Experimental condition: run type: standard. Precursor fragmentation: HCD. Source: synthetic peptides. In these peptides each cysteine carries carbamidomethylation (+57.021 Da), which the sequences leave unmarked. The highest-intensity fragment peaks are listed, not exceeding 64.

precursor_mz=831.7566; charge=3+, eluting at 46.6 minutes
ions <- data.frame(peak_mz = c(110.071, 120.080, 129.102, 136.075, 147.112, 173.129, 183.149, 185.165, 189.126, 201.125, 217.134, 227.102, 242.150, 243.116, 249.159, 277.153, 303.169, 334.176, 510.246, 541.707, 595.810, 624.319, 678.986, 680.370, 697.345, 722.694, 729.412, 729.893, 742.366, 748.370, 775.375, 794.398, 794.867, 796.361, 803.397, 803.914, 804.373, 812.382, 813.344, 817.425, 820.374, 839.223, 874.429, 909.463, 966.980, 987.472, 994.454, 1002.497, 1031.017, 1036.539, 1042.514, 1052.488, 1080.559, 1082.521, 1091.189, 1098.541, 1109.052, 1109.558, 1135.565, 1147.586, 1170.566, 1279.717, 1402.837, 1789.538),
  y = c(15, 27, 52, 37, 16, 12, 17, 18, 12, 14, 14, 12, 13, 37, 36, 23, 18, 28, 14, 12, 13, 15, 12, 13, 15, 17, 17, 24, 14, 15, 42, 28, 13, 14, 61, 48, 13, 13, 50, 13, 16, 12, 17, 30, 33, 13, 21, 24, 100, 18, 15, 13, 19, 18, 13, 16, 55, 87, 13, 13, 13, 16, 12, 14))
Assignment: YLGVGADASSDVPERVFHLSAFR [strong, 90%]
Chemical formula: C112H169N31O34
Share of listed intensity explained: 37%
Bond coverage: 7 of 22
Observed mass: 2492.248 Da
Order not shown by the fragments: Y1-L2, A8-D11, V12-R23
Annotated peaks:
1031.017,y19²⁺
1109.558,y21²⁺ isotope
1109.052,y21²⁺
136.075,imm Y
249.159,a2
966.980,y17²⁺
909.463,y16²⁺
334.176,b3
120.080,imm F
1002.497,y18²⁺
277.153,b2
1080.559,y20²⁺
729.412,y12²⁺
110.071,imm H
1042.514,b20-NH3²⁺